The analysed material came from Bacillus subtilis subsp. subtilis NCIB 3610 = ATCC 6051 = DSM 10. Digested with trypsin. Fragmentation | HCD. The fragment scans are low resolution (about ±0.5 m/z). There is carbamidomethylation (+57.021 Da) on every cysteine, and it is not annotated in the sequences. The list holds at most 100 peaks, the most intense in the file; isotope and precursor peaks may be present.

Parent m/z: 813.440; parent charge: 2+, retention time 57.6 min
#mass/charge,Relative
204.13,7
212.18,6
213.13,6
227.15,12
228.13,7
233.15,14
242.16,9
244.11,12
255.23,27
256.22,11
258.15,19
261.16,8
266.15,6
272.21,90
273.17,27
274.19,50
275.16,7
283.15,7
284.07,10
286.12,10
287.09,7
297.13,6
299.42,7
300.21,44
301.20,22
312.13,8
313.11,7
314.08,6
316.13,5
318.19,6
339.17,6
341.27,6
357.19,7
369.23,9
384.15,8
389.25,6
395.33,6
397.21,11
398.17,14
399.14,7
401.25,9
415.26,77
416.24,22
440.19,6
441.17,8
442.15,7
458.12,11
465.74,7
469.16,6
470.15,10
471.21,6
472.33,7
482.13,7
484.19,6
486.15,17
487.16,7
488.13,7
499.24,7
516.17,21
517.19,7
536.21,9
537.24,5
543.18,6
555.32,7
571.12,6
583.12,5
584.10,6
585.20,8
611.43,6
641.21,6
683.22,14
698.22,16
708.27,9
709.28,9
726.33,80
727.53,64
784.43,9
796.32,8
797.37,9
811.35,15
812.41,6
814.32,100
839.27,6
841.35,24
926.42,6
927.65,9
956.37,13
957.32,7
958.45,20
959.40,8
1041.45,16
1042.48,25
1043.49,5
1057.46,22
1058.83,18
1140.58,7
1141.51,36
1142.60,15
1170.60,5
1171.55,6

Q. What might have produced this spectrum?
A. {"WIWVDSIPLTPNGK": "confident"}

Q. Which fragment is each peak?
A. y2 at 204.13 | y3 at 318.19 | y4 at 415.26 | y5 at 516.17 | y7 at 726.33 | y9 at 926.42 | y10 at 1041.45 | y11 at 1140.58 | b2 at 300.21 | b3 at 486.15 | b4 at 585.20 | y4-H2O at 397.21 | y4-NH3 at 398.17 | y5-NH3 at 499.24 | b3-NH3 at 469.16 | a2 at 272.21 | a3 at 458.12 | y4 M+1 at 416.24 | b3 M+1 at 487.16 | y5 M+1 at 517.19

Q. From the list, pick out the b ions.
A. b2, b3 and b4.

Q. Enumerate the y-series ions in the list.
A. y2, y3, y4, y5, y7, y9, y10 and y11.

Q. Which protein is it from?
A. Plipastatin synthase subunit D (ppsD, P94459), residues 933 to 946.

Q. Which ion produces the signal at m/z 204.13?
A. The ion at m/z 204.13 is y2, corresponding to the last 2 residues (GK), charge 1+.